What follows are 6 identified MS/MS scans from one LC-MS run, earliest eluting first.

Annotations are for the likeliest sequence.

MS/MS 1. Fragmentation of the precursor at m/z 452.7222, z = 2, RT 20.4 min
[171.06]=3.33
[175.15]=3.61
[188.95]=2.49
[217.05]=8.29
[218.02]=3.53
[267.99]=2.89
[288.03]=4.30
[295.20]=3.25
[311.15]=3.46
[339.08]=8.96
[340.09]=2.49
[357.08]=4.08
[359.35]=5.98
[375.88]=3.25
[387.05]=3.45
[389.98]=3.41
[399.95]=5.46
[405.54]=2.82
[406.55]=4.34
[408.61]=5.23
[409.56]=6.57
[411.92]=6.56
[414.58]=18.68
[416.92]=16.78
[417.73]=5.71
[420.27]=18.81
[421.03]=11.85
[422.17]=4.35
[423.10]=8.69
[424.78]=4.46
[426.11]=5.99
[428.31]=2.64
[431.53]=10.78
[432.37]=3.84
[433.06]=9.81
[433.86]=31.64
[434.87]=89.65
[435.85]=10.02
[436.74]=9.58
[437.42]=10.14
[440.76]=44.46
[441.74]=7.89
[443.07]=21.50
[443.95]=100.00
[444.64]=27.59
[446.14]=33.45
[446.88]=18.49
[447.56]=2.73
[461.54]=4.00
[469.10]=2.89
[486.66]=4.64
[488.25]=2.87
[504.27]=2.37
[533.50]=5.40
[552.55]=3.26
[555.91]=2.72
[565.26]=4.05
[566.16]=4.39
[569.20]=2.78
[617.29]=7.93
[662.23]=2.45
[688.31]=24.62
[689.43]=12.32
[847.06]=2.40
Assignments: y1 = 175.15; y3 = 359.35; y4 = 488.25; y6 = 688.31; b2 = 217.05; precursor-H2O++ = 443.95; precursor-NH3++ = 444.64; y6 isotope = 689.43
Sequence: SEAEEALR, near certain, 99%
Precursor error: +0.1 ppm; Explained intensity: 26%; Cleavages seen: 4 of 7; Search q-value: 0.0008; Protein: DUF5714 domain-containing protein (B2M23_10705, A0AAC9QUE2); Location: 69-76

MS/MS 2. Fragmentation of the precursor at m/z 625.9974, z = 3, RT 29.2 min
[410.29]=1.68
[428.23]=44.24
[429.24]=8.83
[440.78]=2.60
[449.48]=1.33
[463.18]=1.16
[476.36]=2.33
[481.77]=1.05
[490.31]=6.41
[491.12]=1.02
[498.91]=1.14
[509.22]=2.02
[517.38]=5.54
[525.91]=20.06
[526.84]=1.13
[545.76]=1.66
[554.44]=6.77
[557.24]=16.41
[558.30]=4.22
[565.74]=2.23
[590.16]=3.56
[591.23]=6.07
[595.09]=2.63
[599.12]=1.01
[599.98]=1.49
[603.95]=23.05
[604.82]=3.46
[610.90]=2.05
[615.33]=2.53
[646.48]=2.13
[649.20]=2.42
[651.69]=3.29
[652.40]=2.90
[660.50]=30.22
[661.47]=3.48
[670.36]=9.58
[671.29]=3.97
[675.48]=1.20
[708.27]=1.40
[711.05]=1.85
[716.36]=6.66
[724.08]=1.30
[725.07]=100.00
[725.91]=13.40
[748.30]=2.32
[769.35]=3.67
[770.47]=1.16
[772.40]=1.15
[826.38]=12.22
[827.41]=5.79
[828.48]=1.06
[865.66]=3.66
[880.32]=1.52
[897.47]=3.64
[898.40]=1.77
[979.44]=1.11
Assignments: y4 = 428.23; y5 = 557.24; y6 = 670.36; y7 = 769.35; y8 = 826.38; y9 = 897.47; b11++ = 525.91; b13++ = 603.95; b14++ = 660.50; b15++ = 725.07; y4 isotope = 429.24; y5 isotope = 558.30; y6 isotope = 671.29; y7 isotope = 770.47; y8 isotope = 827.41; y9 isotope = 898.40
Sequence: NC[Carbamidomethyl]HIGAGAVVAGVLEPPSK, very likely, 90%
Precursor error: +1.7 ppm; Explained intensity: 72%; Cleavages seen: 6 of 18; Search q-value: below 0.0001; Protein: 2,3,4,5-tetrahydropyridine-2,6-dicarboxylate N-acetyltransferase (dapH, A0AAC9QU90); Location: 153-171

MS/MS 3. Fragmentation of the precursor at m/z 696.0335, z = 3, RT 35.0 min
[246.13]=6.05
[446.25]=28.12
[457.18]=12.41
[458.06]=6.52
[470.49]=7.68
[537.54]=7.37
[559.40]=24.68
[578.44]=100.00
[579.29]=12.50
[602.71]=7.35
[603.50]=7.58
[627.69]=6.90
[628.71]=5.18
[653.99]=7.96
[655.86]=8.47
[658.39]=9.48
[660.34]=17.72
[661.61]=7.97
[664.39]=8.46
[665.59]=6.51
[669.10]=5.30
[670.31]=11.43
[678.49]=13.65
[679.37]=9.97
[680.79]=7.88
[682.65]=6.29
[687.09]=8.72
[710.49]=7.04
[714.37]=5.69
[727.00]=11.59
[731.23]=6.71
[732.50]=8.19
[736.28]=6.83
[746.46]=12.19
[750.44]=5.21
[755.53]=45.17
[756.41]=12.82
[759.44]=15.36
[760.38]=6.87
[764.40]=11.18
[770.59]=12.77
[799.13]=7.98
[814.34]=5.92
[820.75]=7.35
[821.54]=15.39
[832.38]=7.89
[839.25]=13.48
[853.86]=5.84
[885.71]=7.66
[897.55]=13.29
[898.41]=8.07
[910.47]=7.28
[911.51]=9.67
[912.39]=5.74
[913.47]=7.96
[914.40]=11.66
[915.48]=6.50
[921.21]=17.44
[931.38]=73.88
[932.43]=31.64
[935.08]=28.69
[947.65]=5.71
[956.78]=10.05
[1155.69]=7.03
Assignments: y2 = 246.13; y4 = 446.25; y5 = 559.40; y6 = 658.39; y7 = 759.44; y11 = 1155.69; y11++ = 578.44; y13++ = 678.49; b6 = 731.23; b7 = 832.38; b8 = 931.38; b12++ = 664.39; b14++ = 764.40; b16++ = 885.71; b18++ = 956.78; b6-NH3 = 714.37; b7-H2O = 814.34; b8-H2O = 913.47; b8-NH3 = 914.40; b14-H2O++ = 755.53; b18-H2O++ = 947.65; b17++ or y17-H2O++ = 921.21; y7 isotope = 760.38; b8-NH3 isotope = 915.48; b8 isotope = 932.43
Sequence: INNM[Oxidation]EITVPEGITVLEAAR, near certain, 99%
Precursor error: +0.5 ppm; Explained intensity: 56%; Cleavages seen: 10 of 18; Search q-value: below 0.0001

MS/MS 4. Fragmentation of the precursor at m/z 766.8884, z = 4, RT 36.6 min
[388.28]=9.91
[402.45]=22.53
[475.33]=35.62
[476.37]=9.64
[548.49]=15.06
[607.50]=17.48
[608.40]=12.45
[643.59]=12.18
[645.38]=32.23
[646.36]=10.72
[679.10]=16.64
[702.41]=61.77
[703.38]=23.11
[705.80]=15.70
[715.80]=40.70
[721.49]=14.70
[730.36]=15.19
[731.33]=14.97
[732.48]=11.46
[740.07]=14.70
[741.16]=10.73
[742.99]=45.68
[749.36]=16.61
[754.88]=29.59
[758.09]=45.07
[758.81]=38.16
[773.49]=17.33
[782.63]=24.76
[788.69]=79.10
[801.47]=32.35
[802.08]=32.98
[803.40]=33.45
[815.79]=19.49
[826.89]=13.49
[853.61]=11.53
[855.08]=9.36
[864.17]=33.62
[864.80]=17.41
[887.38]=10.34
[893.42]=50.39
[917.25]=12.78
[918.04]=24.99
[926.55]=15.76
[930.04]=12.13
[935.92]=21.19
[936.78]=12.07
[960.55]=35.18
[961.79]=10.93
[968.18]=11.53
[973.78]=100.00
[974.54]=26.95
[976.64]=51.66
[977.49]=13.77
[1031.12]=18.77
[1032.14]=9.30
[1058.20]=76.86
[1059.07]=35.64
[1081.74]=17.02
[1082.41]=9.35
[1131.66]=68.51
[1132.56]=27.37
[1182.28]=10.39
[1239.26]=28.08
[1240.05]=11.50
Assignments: y3 = 388.28; y4 = 475.33; y6 = 645.38; y7 = 702.41; y8 = 803.40; y8++ = 402.45; y13++ = 740.07; y16++ = 926.55; b11++ = 607.50; b17++ = 976.64; b18++ = 1058.20; b19++ = 1131.66; b20++ = 1182.28; b22++ = 1239.26; b23+++ = 864.17; b24+++ = 893.42; b26+++ = 973.78; y4 isotope = 476.37; y6 isotope = 646.36; y7 isotope = 703.38
Sequence: TSHYIGIITNIEEDHLDYFTGGLSQIK, very likely, 90%
Precursor error: +1.8 ppm; Explained intensity: 43%; Cleavages seen: 11 of 26; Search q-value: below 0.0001; Protein: UDP-N-acetylmuramate--L-alanine ligase (murC, A0AAC9QTG1); Location: 181-207

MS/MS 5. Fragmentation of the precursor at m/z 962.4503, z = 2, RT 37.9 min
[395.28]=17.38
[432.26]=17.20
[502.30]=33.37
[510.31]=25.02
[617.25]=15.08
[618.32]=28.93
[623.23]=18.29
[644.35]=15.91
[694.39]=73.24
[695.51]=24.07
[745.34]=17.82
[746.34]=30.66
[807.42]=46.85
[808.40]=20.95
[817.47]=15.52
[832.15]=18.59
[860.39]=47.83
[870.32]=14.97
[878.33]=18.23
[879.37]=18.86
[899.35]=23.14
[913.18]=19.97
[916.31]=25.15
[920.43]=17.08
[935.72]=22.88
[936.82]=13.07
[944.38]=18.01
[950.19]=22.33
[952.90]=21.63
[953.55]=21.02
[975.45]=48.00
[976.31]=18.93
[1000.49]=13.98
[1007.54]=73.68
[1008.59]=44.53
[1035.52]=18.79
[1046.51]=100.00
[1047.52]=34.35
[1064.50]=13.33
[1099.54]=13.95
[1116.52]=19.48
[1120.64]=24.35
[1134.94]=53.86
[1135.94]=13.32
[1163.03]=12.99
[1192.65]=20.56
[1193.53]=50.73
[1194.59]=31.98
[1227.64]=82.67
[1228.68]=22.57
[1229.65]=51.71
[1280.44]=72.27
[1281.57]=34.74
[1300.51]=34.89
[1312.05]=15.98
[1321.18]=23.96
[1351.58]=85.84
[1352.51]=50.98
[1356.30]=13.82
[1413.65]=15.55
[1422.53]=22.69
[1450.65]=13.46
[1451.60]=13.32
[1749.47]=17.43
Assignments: y4 = 502.30; y6 = 745.34; y7 = 860.39; y8 = 975.45; y9 = 1046.51; y10 = 1193.53; y11 = 1280.44; y12 = 1351.58; y13 = 1450.65; b6 = 644.35; b8 = 878.33; b10 = 1064.50; b13 = 1422.53; precursor-H2O++ = 953.55; y8 isotope = 976.31; y9 isotope = 1047.52; y10 isotope = 1194.59; y11 isotope = 1281.57; y12 isotope = 1352.51; y13 isotope = 1451.60
Sequence: INDMVASFADDGWDIVR, near certain, 99%
Precursor error: +1.4 ppm; Explained intensity: 39%; Cleavages seen: 9 of 16; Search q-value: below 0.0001

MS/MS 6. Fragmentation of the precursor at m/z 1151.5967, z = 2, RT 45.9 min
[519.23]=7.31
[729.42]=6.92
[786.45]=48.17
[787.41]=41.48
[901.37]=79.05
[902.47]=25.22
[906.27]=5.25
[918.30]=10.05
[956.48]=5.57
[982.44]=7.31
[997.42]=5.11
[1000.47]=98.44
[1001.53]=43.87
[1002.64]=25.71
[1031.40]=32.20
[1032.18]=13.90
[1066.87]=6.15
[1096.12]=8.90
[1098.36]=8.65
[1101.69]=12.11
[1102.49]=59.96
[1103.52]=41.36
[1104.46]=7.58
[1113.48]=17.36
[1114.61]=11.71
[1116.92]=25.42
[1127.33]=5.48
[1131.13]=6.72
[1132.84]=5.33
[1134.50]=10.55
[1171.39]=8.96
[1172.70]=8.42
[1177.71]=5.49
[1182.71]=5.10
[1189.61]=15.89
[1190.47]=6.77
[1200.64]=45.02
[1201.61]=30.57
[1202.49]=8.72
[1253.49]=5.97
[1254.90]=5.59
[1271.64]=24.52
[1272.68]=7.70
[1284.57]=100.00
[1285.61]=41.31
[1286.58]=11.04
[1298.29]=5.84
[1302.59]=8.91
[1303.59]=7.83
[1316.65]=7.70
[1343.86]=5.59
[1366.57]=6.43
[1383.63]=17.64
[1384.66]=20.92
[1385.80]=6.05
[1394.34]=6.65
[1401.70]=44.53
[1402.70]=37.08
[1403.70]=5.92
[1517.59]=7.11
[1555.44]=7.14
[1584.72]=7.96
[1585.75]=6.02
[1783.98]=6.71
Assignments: y5 = 519.23; y7 = 729.42; y8 = 786.45; y9 = 901.37; y10 = 1000.47; y11 = 1113.48; y12 = 1200.64; y13 = 1271.64; y16 = 1584.72; b8 = 918.30; b9 = 1031.40; b10 = 1102.49; b11 = 1189.61; b12 = 1302.59; b13 = 1401.70; b17 = 1783.98; y10-H2O = 982.44; y12-H2O = 1182.71; b11-H2O = 1171.39; b12-H2O = 1284.57; b13-H2O = 1383.63; y14 or b13-NH3 = 1384.66; y9 isotope = 902.47; y10 isotope = 1001.53; b10 isotope = 1103.52; y11 isotope = 1114.61; b11 isotope = 1190.47; y12 isotope = 1201.61; y13 isotope = 1272.68; b12-H2O isotope = 1285.61; b12 isotope = 1303.59; b13 isotope = 1402.70; y16 isotope = 1585.75
Sequence: DFNEVIAEIASIVDGPISGEVK, very likely, 90%
Precursor error: +2.1 ppm; Explained intensity: 76%; Cleavages seen: 10 of 21; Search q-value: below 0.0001; Protein: Probable transaldolase (tal, A0A6N3B3T4); Location: 38-59

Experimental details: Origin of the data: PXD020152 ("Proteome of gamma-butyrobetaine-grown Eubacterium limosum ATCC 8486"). Organism: Eubacterium limosum. Recorded for this sample: strain: ATCC 8486; genome: CP019962.1; material: cells; treatment: gamma-butyrobetaine as growth substrate; dose: 50 mM; medium: defined anaerobic low salt medium. Digest: trypsin. The measurements were made on Orbitrap Fusion. Fragments were measured at unit resolution, so match them within 0.5 m/z.